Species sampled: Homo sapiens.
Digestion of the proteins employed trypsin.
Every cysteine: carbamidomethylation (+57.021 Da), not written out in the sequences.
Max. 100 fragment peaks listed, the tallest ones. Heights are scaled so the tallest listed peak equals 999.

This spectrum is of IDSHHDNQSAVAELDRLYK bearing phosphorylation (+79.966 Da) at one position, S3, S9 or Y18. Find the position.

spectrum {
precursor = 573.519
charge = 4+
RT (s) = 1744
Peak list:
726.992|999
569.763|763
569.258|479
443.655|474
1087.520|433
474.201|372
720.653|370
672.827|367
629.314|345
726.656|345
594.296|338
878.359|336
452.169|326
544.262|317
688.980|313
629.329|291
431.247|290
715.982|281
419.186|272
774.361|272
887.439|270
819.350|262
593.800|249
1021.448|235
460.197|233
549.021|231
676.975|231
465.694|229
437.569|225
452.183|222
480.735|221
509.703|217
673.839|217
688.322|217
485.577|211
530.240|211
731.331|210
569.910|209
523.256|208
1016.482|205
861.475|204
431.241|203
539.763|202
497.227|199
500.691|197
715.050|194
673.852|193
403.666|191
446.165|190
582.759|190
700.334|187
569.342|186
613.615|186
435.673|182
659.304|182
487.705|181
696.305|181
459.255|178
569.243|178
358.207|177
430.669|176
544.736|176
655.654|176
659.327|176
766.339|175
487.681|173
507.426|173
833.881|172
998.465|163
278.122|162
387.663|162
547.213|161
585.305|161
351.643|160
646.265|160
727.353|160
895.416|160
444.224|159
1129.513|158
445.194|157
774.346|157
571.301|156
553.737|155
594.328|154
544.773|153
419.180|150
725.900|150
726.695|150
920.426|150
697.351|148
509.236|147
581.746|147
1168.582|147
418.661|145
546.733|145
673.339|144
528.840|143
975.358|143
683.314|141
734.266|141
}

The site is Y18, and the peptide is written IDSHHDNQSAVAELDRLY[+79.9663]K. On the basis of y8++ at 544.262, y10++ at 629.314 and y8 at 1087.520, the site that fits is Y18, not S9. What is seen for b8++ at 474.201, y11++ at 672.827 and y8 at 1087.520 fits Y18 and does not fit S3.

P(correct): 99%
What each peak is: {"659.33": "y4", "774.36": "y5", "887.44": "y6", "444.22": "y6++", "1016.48": "y7", "1087.52": "y8", "544.26": "y8++", "593.80": "y9++", "629.31": "y10++", "672.83": "y11++", "613.62": "y15+++", "659.30": "y16+++", "688.32": "y17+++", "726.66": "y18+++", "819.35": "b7", "474.20": "b8++", "998.47": "y7-H2O", "1168.58": "y9-H2O", "465.69": "b8-NH3++", "549.02": "parent-H3PO4++++", "569.26": "parent-NH3++++"}